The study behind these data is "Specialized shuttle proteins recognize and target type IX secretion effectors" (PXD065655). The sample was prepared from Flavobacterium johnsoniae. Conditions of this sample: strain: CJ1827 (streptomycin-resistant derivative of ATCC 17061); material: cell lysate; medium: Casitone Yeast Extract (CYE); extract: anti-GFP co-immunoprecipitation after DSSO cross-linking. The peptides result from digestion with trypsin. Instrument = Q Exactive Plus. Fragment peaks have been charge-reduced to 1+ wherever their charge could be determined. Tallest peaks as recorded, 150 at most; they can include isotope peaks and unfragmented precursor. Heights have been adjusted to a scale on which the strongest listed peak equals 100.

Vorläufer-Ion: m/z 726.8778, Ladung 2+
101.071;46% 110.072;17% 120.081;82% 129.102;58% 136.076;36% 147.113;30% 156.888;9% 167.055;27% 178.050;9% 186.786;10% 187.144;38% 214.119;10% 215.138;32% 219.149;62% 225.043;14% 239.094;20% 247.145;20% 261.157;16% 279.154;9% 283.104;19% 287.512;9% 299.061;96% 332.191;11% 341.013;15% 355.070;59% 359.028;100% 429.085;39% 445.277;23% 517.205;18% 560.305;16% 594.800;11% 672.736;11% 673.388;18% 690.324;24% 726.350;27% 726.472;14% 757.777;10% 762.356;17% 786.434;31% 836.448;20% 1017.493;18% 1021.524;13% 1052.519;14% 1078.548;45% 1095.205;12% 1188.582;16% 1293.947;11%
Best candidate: FVQGNAYLDLANK
Posterior probability: 0.99
Error: +0.1 ppm | Share of listed intensity explained: 43% | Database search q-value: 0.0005 | Species: Flavobacterium johnsoniae | Residues whose order the peaks leave open: F1-V2, N5-A6
Peak identities: y1 +K 147.113; y2 +N 261.157; y3 +A 332.191; y4 +L 445.277; y5 +D 560.305; y6 +L 673.388; y7 +Y 836.448; y9 +NA 1021.524; y10 +G 1078.548; b2 +FV 247.145; y1-H2O 129.102; y11-H2O 1188.582; y11-H2O²⁺ 594.800; b7-H2O 762.356; a2 219.149; Q immonium 101.071; F immonium 120.081; Y immonium 136.076